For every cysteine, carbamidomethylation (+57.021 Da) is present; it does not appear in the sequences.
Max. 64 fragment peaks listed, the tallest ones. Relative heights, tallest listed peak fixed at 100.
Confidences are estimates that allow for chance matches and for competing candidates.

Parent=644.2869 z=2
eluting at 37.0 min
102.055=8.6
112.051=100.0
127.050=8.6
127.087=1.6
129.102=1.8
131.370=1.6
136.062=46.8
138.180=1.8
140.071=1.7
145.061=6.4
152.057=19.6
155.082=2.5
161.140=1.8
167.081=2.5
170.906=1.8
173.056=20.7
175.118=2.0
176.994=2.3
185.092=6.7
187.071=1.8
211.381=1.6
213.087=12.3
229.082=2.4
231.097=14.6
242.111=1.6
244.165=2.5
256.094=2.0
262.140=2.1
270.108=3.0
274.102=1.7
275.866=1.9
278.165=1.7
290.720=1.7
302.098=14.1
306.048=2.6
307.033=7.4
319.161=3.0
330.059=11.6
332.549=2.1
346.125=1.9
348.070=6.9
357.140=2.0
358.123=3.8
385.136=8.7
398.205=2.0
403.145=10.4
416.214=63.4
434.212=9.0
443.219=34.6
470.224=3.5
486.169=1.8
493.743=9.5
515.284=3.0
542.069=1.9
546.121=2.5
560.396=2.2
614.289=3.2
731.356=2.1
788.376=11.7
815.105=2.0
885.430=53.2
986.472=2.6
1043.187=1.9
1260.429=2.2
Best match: GDETPGSEVPGDK, probability 0.99
Mods: none; Formula: C52H82N14O24; Monoisotopic mass: 1286.5626 Da; Share of listed intensity explained: 53%; Cleavages seen: 9 of 12; Protein's organism: Homo sapiens; Precursor neutral mass: 1286.559 Da; Residues the ladder does not order: G1-D2, S7-E8, D12-K13
Labelled peaks:
ion	m/z
immonium E	102.055
internal PG-28	127.087
y_1-18	129.102
a_2	145.061
internal PG	155.082
b_2	173.056
internal ET-18	213.087
internal ET	231.097
y_2	262.140
internal PGD	270.108
a_3	274.102
b_3	302.098
y_3	319.161
internal DET	346.125
b_4-18	385.136
y_4-18	398.205
b_4	403.145
y_4	416.214
y_9-18^2+	434.212
y_9^2+	443.219
internal PGSEV	470.224
y_10^2+	493.743
y_5	515.284
y_7	731.356
y_8	788.376
y_9	885.430
y_10	986.472

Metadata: Species sampled: Homo sapiens. Recorded for this sample: method: Q Exactive. Precursor fragmentation: HCD.